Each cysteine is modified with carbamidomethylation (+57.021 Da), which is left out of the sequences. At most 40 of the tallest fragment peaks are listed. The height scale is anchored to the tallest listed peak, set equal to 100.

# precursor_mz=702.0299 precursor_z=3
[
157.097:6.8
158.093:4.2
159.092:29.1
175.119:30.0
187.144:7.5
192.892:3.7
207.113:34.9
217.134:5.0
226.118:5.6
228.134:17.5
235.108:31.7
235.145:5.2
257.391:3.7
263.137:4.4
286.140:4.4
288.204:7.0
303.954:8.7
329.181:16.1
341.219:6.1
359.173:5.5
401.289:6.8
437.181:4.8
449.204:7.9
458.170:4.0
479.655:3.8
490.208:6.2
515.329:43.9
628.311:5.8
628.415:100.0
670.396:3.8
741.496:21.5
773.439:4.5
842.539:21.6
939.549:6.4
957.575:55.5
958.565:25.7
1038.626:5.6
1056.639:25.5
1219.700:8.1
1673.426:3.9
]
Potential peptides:
1. YAVDYSWYVDTILNLIR - 0.99
Molecular formula: C100H146N22O28
Error: +0.1 ppm
Share of listed intensity explained: 80%
Backbone bonds with an ion: 12 of 16
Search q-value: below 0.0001
From protein: AP-2 complex subunit alpha-1 (AP2A1, O95782)
Taxon: Homo sapiens
Order taken from the database: Y1-A2, V3-D4, Y5-W7
Annotation: {"158.093": "y1-NH3", "159.092": "immonium W", "175.119": "y1", "207.113": "a2", "228.134": "internal-LN", "235.108": "b2", "235.145": "internal-YV-CO", "263.137": "internal-YV", "286.140": "internal-AVD", "288.204": "y2", "341.219": "internal-ILN", "401.289": "y3", "437.181": "internal-YSW", "449.204": "b4", "515.329": "y4", "628.415": "y5", "741.496": "y6", "842.539": "y7", "939.549": "y8-H2O", "957.575": "y8", "1038.626": "y9-H2O", "1056.639": "y9", "1219.700": "y10"}

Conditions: Sample: Homo sapiens. The study asks how loss of the E3 ubiquitin ligase TRAF7, mutated in meningioma, rewires the proteome of primary meningeal cells. These shotgun proteome runs likely compare TRAF7 knockdown (shTRAF7) with GFP control knockdown (shGFP), in triplicate. Sample details: material: primary meningeal cells; extract: tryptic digest, total proteome. Proteins were digested with trypsin. The experiment used Q Exactive HF as its mass spectrometer.